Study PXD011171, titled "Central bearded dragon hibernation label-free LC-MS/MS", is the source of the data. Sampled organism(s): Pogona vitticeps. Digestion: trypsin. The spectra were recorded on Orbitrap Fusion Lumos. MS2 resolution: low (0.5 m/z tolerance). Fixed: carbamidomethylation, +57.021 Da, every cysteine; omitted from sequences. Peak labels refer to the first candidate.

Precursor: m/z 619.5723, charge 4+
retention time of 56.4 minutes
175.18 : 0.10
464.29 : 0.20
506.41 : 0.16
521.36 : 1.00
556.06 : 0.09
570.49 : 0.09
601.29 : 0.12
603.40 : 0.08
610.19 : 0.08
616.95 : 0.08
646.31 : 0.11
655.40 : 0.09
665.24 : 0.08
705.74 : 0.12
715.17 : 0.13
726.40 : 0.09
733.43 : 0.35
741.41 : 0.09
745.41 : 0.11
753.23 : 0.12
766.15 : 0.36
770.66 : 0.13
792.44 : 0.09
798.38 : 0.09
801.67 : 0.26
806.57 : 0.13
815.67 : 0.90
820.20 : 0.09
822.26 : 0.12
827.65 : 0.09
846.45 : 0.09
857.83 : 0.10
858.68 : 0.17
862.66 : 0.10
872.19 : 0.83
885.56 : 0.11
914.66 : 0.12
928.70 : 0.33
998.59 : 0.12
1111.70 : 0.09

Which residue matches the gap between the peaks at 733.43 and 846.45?
Subtraction gives 113.02, which matches the residue mass of leucine or isoleucine (L/I) (113.08).

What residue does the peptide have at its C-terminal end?
R, arginine.

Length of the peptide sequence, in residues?
23 residues.

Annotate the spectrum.
175.18: y1+ | 464.29: y4+ | 521.36: y5+ | 733.43: y7+ | 846.45: y8+ | 646.31: b6+ | 745.41: b7+ | 766.15: b14++ | 815.67: b15++ | 872.19: b16++ | 928.70: b17++ | 603.40: y6-NH3+ | 806.57: b15-H2O++

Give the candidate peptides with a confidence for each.
  AMQDAEVSKRDIGEVILVGGMTR, confident

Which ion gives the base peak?
The ion y5+ accounts for m/z 521.36: the last 5 residues (GGMTR), charge 1+.